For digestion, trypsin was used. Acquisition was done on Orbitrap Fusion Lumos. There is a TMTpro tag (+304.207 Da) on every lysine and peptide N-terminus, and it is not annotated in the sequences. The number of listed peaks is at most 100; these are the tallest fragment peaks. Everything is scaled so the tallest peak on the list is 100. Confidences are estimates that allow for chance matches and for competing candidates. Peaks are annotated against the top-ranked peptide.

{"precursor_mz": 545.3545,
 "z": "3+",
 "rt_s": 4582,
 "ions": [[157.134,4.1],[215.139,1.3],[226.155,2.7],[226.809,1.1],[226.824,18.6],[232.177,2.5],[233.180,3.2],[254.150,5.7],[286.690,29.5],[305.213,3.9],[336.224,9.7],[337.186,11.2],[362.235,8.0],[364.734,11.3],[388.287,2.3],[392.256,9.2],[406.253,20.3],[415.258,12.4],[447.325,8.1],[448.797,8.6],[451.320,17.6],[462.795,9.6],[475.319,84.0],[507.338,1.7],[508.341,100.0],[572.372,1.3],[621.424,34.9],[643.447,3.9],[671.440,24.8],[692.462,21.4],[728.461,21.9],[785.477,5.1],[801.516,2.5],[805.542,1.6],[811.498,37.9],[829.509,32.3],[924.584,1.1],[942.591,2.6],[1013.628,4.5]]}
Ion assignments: {"451.320": "y1 +K", "508.341": "y2 +G", "621.424": "y3 +I", "692.462": "y4 +A", "805.542": "y5 +L", "362.235": "b1 +G", "475.319": "b2 +I", "572.372": "b3 +P", "671.440": "b4 +V", "728.461": "b5 +G", "829.509": "b6 +T", "942.591": "b7 +L", "1013.628": "b8 +A", "811.498": "b6-H2O", "924.584": "b7-H2O", "447.325": "a2", "643.447": "a4", "801.516": "a6", "215.139": "int(TL)", "254.150": "int(PVG)", "305.213": "cleaved tag"}
Peptide: GIPVGTLAIGK
Chance of being right: 0.99
Elemental formula: C63[13C]14H134N14[15N]4O19
Monoisotopic mass: 1633.0424 Da
Mass error: -0.4 ppm